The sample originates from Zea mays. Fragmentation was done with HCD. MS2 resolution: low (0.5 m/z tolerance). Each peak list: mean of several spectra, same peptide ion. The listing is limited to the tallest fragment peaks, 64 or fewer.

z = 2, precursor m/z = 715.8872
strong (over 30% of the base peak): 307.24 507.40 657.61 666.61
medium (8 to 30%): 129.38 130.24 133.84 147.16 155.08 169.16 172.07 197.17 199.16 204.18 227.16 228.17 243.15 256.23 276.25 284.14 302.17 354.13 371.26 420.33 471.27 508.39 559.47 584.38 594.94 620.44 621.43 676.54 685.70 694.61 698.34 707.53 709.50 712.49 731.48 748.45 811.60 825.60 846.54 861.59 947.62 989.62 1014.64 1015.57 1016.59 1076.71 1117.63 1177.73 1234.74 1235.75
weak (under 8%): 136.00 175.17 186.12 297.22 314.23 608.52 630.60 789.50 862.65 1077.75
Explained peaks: y1 at 147.16 | a2 at 169.16 | b2 at 197.17 | y2 at 307.24 | y3 at 420.33 | y4 at 507.40 | y5 at 620.44 | y12-H2O++ at 657.61 | y12++ at 666.61 | y6-NH3 at 731.48 | y6 at 748.45 | b8 at 811.60 | y7 at 861.59 | y7 isotope at 862.65 | y8 at 989.62 | y9 at 1076.71 | y9 isotope at 1077.75 | y10 at 1177.73 | y11 at 1234.74 | y11 isotope at 1235.75
Matches: {"VPGTSQLQISLC[Carbamidomethyl]K": "firm, 99%"}
Mods: carbamidomethylation on C12 | Monoisotopic mass: 1429.7599 Da | Stretches of unproven order: none